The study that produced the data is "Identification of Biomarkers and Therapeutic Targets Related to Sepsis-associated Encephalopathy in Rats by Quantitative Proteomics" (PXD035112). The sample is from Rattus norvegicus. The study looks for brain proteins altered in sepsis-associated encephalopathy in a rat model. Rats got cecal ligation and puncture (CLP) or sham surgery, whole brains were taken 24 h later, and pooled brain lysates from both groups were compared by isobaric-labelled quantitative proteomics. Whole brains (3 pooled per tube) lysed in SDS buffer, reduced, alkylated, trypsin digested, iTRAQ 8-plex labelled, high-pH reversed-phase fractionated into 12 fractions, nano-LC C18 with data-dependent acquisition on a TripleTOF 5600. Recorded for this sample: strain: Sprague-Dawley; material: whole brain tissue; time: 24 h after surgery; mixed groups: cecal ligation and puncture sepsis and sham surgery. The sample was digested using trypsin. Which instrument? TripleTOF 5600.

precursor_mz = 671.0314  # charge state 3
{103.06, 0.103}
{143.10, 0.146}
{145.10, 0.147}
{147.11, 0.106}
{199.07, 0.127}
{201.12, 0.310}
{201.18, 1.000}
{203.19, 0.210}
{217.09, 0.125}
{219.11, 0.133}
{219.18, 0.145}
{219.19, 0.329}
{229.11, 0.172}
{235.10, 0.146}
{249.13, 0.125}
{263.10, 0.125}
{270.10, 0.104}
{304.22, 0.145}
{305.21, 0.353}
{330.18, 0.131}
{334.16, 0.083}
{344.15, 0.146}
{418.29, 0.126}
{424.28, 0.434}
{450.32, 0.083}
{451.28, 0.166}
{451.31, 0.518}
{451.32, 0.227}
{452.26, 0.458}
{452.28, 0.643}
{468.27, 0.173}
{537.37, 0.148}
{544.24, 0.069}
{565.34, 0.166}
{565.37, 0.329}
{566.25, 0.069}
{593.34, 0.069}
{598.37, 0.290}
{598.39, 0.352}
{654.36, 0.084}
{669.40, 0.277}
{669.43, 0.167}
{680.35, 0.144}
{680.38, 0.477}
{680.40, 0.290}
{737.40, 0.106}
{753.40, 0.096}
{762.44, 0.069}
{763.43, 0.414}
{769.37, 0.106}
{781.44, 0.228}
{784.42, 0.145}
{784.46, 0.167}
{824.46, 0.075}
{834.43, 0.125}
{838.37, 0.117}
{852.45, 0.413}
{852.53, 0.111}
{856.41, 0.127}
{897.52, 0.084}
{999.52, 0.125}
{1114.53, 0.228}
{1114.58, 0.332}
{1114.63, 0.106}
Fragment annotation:
mz,ion
451.32,y1
598.39,y2
669.43,y3
784.46,y4
897.52,y5
452.28,b1
565.37,b2
680.38,b3
781.44,b4
1114.58,b7
763.43,b4-H2O
424.28,a1
537.37,a2
344.15,int. DLD
Likeliest peptide: (+304.21)-FLDTAFDLDAFK(+304.21)
Assignment confidence: 0.99
Chemical formula: C81[13C]14H143N19[15N]2O26
Theoretical neutral mass: 2010.0924 Da
Precursor mass error: -9.9 ppm
Share of listed intensity explained: 31%
Bond coverage: 9 of 11
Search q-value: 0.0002
Protein: 2-oxoglutarate dehydrogenase complex component E1 (Ogdh, Q5XI78)
Residues: 1009-1020
Protein's organism: Rattus norvegicus
Stretches of unproven order: A5-D7